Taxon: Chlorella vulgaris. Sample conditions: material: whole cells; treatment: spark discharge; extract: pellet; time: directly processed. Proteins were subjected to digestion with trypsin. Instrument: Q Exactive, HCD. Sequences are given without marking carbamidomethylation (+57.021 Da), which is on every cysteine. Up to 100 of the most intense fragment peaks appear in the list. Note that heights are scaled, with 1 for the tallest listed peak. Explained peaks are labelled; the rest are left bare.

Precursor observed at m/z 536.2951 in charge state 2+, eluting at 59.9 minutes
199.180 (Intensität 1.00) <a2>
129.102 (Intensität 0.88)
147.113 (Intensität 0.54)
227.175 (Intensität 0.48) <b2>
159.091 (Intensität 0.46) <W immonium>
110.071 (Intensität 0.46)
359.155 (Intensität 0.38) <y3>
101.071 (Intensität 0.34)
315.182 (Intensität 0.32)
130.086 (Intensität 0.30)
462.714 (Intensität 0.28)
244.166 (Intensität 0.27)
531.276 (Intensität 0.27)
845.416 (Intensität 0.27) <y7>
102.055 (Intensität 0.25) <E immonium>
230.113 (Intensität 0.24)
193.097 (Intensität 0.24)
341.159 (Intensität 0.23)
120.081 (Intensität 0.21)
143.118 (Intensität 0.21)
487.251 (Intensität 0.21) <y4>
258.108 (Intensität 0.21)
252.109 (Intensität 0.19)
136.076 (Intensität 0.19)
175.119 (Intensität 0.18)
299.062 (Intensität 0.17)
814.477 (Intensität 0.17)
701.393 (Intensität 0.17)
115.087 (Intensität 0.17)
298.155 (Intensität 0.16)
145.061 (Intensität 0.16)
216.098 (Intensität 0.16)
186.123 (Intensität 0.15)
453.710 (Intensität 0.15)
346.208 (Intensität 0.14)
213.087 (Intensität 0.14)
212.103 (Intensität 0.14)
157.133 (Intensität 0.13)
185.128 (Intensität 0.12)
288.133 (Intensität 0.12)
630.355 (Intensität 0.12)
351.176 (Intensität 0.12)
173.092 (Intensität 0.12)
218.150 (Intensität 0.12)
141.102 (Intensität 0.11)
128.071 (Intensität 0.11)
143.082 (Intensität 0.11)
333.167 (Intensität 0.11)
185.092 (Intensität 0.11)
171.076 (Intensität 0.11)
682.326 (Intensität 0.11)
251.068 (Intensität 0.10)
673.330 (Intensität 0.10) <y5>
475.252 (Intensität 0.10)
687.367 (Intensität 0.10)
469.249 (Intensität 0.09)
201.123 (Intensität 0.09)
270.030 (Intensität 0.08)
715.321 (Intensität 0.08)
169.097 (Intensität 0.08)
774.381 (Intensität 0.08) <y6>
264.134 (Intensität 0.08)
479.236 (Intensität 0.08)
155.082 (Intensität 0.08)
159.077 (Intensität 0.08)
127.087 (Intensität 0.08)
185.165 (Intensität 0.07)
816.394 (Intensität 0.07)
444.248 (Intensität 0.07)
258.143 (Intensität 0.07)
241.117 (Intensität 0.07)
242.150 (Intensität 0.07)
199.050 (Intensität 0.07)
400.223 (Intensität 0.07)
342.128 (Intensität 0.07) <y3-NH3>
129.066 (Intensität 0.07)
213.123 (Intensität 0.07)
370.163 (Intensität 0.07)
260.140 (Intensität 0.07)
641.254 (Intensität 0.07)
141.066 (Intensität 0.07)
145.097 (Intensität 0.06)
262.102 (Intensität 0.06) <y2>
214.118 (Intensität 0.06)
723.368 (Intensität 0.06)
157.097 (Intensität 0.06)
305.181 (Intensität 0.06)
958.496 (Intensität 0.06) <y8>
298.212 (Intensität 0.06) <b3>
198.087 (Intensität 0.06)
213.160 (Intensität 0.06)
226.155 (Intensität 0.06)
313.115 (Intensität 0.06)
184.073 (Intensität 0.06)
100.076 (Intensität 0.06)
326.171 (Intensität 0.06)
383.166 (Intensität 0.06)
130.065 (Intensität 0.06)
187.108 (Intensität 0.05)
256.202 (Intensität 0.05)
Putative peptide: ILATWKPNE (firm)
Modified residues: none
Chemical formula: C50H78N12O14
Mass error: -0.4 ppm
Protein: Uncharacterized protein (D9Q98_001950, A0A9D4TWP5)
Protein positions: 257-265
Species: Chlorella vulgaris
Stretches of unproven order: N8-E9